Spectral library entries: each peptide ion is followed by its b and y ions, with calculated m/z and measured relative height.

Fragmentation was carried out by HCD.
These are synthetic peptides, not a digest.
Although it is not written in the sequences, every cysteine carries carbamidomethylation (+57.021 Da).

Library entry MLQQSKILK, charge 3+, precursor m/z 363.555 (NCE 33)
147.113=1.000 <y1>
260.197=0.442 <y2>
373.281=0.213 <y3>
501.376=0.090 <y4>
588.408=0.276 <y5>
716.466=0.217 <y6>
844.525=0.058 <y7>

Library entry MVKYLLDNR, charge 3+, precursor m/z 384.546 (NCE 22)
175.119=0.047 <y1>
202.598=0.034 <y3++>
231.116=0.107 <b2>
259.140=0.126 <y4++>
289.162=0.600 <y2>
315.682=0.011 <y5++>
318.183=0.020 <b5++>
359.211=0.049 <b3>
374.725=0.020 <b6++>
404.189=1.000 <y3>
432.238=0.023 <b7++>
461.261=0.684 <y7++>
510.795=0.788 <y8++>
517.273=0.519 <y4>
522.274=0.115 <b4>
630.357=0.167 <y5>
635.359=0.283 <b5>
793.420=0.452 <y6>

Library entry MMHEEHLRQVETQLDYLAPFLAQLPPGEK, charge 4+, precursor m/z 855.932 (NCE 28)
147.113=0.073 <y1>
333.177=0.040 <y3>
430.230=0.135 <y4>
527.282=1.000 <y5>
598.837=0.193 <y11++>
626.626=0.112 <b15+++>
640.366=0.206 <y6>
680.980=0.047 <b16+++>
718.675=0.056 <b17+++>
742.354=0.037 <b18+++>
761.350=0.042 <b12++>
768.425=0.130 <y7>
825.380=0.184 <b13++>
839.462=0.233 <y8>
881.922=0.103 <b14++>
939.435=0.789 <b15++>
952.546=0.148 <y9>
1020.967=0.498 <b16++>
1053.547=0.032 <y27+++>
1077.509=0.327 <b17++>
1113.028=0.508 <b18++>
1196.667=0.247 <y11>
1235.088=0.066 <b20++>
1267.704=0.048 <y12>
1291.603=0.030 <b10>
1420.646=0.032 <b11>

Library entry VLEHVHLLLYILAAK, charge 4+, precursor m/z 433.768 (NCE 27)
147.113=0.388 <y1>
218.150=0.438 <y2>
289.187=0.803 <y3>
358.198=0.096 <b6++>
402.271=1.000 <y4>
414.740=0.462 <b7++>
471.282=0.875 <b8++>
515.355=0.152 <y5>
527.824=0.954 <b9++>
609.356=0.192 <b10++>
678.419=0.102 <y6>
715.389=0.148 <b6>
828.473=0.118 <b7>
941.557=0.279 <b8>
1054.641=0.300 <b9>
1217.704=0.095 <b10>

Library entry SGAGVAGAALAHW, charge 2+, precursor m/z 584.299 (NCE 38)
145.061=0.430 <b2>
205.097=0.043 <y1>
216.098=0.281 <b3>
273.119=0.656 <b4>
334.679=0.002 <y6++>
342.156=1.000 <y2>
372.188=0.113 <b5>
398.709=0.002 <y8++>
413.193=0.214 <y3>
443.225=0.013 <b6>
500.246=0.002 <b7>
526.277=0.062 <y4>
571.283=0.002 <b8>
597.314=0.056 <y5>
642.321=0.001 <b9>
668.352=0.026 <y6>
725.373=0.120 <y7>
755.405=0.001 <b10>
796.410=0.184 <y8>
895.478=0.018 <y9>
952.500=0.030 <y10>
1023.537=0.003 <y11>

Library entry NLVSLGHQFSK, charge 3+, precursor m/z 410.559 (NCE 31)
147.113=0.426 <y1>
228.134=0.314 <b2>
234.145=0.204 <y2>
323.669=0.276 <y5++>
327.203=0.098 <b3>
352.180=0.545 <y6++>
381.213=0.156 <y3>
408.722=0.447 <y7++>
452.238=1.000 <y8++>
501.772=0.266 <y9++>
509.272=0.302 <y4>
646.331=0.199 <y5>
703.352=0.906 <y6>
816.436=0.225 <y7>
903.468=0.315 <y8>

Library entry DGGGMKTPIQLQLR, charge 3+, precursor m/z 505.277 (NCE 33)
173.056=0.270 <b2>
175.119=0.156 <y1>
208.634=0.006 <y3++>
230.077=0.087 <b3>
265.176=0.025 <y4++>
273.621=0.002 <b6++>
287.099=0.070 <b4>
288.203=0.129 <y2>
372.671=0.077 <b8++>
416.262=0.320 <y3>
418.139=0.053 <b5>
429.213=0.007 <b9++>
434.274=0.072 <y7++>
484.798=0.021 <y8++>
493.242=0.012 <b10++>
529.346=0.754 <y4>
546.234=0.072 <b6>
548.846=0.053 <y9++>
642.876=0.027 <y11++>
647.282=0.570 <b7>
657.404=1.000 <y5>
671.387=0.097 <y12++>
699.898=0.025 <y13++>
744.334=0.035 <b8>
770.488=0.062 <y6>
857.419=0.114 <b9>
867.541=0.298 <y7>
968.589=0.095 <y8>
985.477=0.020 <b10>
1096.684=0.010 <y9>

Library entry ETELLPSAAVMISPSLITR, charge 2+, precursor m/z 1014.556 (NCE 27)
175.119=0.069 <y1>
360.140=0.140 <b3>
473.224=0.184 <b4>
586.308=0.055 <b5>
686.420=0.051 <y6>
721.905=0.161 <y14++>
773.452=0.092 <y7>
1017.576=0.182 <y9>
1116.645=0.065 <y10>
1187.682=0.074 <y11>
1442.804=1.000 <y14>

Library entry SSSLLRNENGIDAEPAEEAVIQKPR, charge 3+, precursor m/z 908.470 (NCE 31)
175.119=0.131 <y1>
272.172=0.209 <y2>
375.187=0.052 <b4>
400.267=0.104 <y3>
406.261=0.039 <y7++>
501.254=0.056 <b9++>
528.325=0.229 <y4>
529.765=0.108 <b10++>
619.349=1.000 <y11++>
641.409=0.270 <y5>
643.820=0.188 <b12++>
719.388=0.064 <y13++>
740.478=0.162 <y6>
811.515=0.333 <y7>
887.458=0.144 <b8>
892.427=0.061 <b17++>
940.557=0.332 <y8>
1001.501=0.071 <b9>
1058.522=0.197 <b10>
1069.600=0.233 <y9>
1140.637=0.135 <y10>
1171.607=0.185 <b11>
1237.690=0.960 <y11>
1286.634=0.204 <b12>
1357.671=0.159 <b13>
1366.733=0.104 <y12>
1486.713=0.525 <b14>
1552.797=0.064 <y14>

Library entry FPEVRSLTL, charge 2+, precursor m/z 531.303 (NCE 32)
132.102=0.121 <y1>
233.150=0.169 <y2>
245.128=0.088 <b2>
374.171=0.031 <b3>
415.232=0.017 <b7++>
457.769=1.000 <y8++>
465.756=0.038 <b8++>
589.367=0.095 <y5>
629.341=0.019 <b5>
688.435=0.333 <y6>
716.373=0.022 <b6>
817.478=0.738 <y7>
829.457=0.075 <b7>
914.531=0.460 <y8>
930.504=0.058 <b8>